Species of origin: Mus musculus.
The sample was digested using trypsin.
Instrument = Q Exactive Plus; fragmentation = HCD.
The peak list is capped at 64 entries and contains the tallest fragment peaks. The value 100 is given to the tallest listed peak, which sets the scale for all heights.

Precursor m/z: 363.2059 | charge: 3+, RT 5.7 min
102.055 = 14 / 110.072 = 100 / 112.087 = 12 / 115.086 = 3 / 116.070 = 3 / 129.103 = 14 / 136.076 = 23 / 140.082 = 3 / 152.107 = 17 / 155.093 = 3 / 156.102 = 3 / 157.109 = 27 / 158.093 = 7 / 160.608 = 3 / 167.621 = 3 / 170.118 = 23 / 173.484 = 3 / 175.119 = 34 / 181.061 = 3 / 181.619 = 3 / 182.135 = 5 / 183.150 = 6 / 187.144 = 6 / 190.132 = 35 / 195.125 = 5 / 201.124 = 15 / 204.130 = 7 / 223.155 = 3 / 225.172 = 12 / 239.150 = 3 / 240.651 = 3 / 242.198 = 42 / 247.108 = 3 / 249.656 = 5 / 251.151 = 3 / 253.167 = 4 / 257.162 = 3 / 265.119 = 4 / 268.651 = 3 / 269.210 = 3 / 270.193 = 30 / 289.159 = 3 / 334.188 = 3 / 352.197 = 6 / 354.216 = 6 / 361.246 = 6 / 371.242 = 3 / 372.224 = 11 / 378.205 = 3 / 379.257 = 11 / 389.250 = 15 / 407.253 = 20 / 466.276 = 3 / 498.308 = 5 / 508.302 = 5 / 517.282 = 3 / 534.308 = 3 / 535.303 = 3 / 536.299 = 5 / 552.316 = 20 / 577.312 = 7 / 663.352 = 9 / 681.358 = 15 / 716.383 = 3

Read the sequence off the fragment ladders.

The precursor at m/z 363.2059 with charge 3+ has a neutral mass of 1086.596 Da.

Take water plus a proton (19.018) as the start and read the y series from the C-terminus:
y1 175.119: +156.101 = R
y(n) 389.250: +214.131 = a gap that could be L/I + T
y(n) 552.316: +163.066 = Y
y(n) 681.358: +129.042 = E
Intact peptide (MH+) less the final y ion: 406.25 = a stretch that the mass alone does not identify

The b-ion series, read from the N-terminus, with a start of 1.007 (one proton):
b2 270.193: +269.186 = a gap that could be L/I + R
b3 407.253: +137.060 = H
b4 536.299: +129.046 = E
The last b ion falls 533.29 short of MH+ minus water, which corresponds to a stretch that the mass alone does not identify

Together the steps give <gap 269.186>HEY<gap 214.131>R, with each open stretch written as its mass.

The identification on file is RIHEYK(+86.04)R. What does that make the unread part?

269.186 Da is RI, whose residues add up to 269.185.
214.131 Da is K(+86.04), whose residues add up to 214.132.
The whole peptide comes to 1086.593 Da, against 1086.596 measured.

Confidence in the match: 0.90
Ion assignments:
immonium E	102.055
immonium H	110.072
immonium R-17	112.087
immonium Y	136.076
y1-18	157.109
y1-17	158.093
y1	175.119
b3-18^2	195.125
b3^2	204.130
int IH-28	223.155
a2	242.198
int IH	251.151
b2-17	253.167
b4^2	268.651
b2	270.193
y2-18	371.242
y2-17	372.224
int YK(+86.04)	378.205
a3	379.257
y2	389.250
b3	407.253
a4	508.302
y3-18	534.308
b4	536.299
y3	552.316
y4-18	663.352
y4	681.358